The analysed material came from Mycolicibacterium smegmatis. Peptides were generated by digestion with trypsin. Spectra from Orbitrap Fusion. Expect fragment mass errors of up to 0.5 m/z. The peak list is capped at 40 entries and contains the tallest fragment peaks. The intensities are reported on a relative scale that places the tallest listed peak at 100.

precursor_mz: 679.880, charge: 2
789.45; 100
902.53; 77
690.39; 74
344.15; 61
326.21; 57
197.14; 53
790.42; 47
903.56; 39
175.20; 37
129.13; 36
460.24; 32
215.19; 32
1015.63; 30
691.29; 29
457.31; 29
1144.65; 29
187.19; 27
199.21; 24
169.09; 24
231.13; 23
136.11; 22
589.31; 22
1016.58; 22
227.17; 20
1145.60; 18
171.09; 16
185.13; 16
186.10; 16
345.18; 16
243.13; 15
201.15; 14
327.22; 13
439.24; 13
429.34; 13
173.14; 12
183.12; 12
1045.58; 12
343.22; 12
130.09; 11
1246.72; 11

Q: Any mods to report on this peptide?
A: No, none to report.

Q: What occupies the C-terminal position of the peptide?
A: It is arginine (R).

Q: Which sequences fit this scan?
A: ITELLVTEGVER 99%

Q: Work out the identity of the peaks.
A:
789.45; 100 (y7)
902.53; 77 (y8)
690.39; 74 (y6)
344.15; 61 (b3)
326.21; 57 (b3-18)
197.14; 53 (b2-18)
790.42; 47 (y7 M+1)
903.56; 39 (y8 M+1)
175.20; 37 (y1)
129.13; 36 (?)
460.24; 32 (y4)
215.19; 32 (b2)
1015.63; 30 (y9)
691.29; 29 (y6 M+1)
457.31; 29 (b4)
1144.65; 29 (y10)
187.19; 27 (a2)
199.21; 24 (?)
169.09; 24 (?)
231.13; 23 (?)
136.11; 22 (?)
589.31; 22 (y5)
1016.58; 22 (y9 M+1)
227.17; 20 (?)
1145.60; 18 (y10 M+1)
171.09; 16 (?)
185.13; 16 (?)
186.10; 16 (?)
345.18; 16 (?)
243.13; 15 (?)
201.15; 14 (?)
327.22; 13 (?)
439.24; 13 (b4-18)
429.34; 13 (a4)
173.14; 12 (?)
183.12; 12 (?)
1045.58; 12 (?)
343.22; 12 (?)
130.09; 11 (?)
1246.72; 11 (?)

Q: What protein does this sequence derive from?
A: Large ribosomal subunit assembly factor BipA (typA, I7G6X1), residues 276 to 287.

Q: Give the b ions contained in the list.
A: b2, b3 and b4.

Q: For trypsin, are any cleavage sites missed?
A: No.